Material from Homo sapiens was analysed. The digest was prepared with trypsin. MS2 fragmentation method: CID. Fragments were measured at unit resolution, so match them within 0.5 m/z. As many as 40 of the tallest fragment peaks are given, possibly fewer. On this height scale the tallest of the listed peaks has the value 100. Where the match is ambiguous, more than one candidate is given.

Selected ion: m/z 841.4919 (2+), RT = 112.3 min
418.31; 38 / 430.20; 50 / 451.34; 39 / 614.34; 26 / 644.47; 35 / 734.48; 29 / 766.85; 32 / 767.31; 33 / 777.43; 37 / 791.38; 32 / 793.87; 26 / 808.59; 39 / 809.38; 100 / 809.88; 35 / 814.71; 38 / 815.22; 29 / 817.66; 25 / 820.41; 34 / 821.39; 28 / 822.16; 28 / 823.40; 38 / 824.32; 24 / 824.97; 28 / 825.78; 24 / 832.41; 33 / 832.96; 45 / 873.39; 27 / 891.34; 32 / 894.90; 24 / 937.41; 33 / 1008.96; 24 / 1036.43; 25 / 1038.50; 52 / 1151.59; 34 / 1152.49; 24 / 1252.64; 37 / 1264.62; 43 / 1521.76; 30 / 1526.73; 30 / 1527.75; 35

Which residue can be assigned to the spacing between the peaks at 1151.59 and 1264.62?
Spacing 113.03 -> leucine or isoleucine (L/I), residue mass 113.08.

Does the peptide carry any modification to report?
Yes, record a TMTpro tag on the N-terminus.

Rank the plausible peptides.
- [TMTpro]-LLLFSSATDAAIR [99%]

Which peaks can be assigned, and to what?
y10 at 1038.50, y4 at 430.20, y12 at 1264.62, b1 at 418.31, b9 at 1252.64, b3 at 644.47, y11 at 1151.59, parent-H2O++ at 832.41, y9 at 891.34, b4 at 791.38, y9-H2O at 873.39, b7 at 1036.43, y11 M+1 at 1152.49

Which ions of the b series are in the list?
b1, b3, b4, b7 and b9.

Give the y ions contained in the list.
y4, y9, y10, y11 and y12.

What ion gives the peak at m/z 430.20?
m/z 430.20 is assigned as y4, that is, the last 4 residues (AAIR), charge 1+.

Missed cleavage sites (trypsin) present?
No missed cleavages.